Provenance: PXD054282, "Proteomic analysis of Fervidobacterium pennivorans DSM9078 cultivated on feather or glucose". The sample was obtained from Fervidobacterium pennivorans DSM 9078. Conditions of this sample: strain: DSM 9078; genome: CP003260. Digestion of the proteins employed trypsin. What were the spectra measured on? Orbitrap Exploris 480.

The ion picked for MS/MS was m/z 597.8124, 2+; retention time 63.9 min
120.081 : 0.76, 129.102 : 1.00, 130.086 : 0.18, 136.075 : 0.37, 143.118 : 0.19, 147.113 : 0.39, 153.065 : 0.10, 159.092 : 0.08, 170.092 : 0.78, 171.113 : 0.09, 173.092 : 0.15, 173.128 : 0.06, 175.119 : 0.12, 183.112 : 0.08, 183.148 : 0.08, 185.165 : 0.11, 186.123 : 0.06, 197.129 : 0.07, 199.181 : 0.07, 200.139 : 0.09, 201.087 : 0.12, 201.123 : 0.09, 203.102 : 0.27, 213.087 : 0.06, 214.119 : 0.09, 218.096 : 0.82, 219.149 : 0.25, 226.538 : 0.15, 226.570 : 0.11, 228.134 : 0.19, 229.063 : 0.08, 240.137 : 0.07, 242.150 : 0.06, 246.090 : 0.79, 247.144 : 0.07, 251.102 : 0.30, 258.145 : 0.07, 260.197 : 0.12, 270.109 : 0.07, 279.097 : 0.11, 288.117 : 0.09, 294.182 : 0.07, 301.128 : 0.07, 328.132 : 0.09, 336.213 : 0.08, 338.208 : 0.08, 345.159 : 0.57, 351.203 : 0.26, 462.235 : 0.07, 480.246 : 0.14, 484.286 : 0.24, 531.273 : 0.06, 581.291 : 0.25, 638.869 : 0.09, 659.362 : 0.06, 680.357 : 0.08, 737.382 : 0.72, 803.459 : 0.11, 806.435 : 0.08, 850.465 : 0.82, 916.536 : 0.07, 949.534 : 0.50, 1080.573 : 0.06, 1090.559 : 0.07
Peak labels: 147.113 -> y1, 294.182 -> y2, 351.203 -> y3, 480.246 -> y4, 581.291 -> y5, 680.357 -> y6, 737.382 -> y7, 850.465 -> y8, 949.534 -> y9, 1080.573 -> y10, 246.090 -> b2, 345.159 -> b3, 129.102 -> y1-H2O, 130.086 -> y1-NH3, 462.235 -> y4-H2O, 229.063 -> b2-NH3, 328.132 -> b3-NH3, 218.096 -> a2, 143.118 -> int. IG-CO, 171.113 -> int. IG, 173.128 -> int. VT-CO, 183.112 -> int. VT-H2O, 201.123 -> int. VT, 258.145 -> int. GVT, 270.109 -> int. TEG-H2O, 288.117 -> int. TEG, 120.081 -> imm F
Leading candidate: NMVIGVTEGFK
Conf.: 99%
PTMs: none | Error: -1.0 ppm | Explained intensity: 62% | Bond coverage: 10 of 10 | Organism: Fervidobacterium pennivorans | Observed mass: 1193.610 Da | Stretches of unproven order: none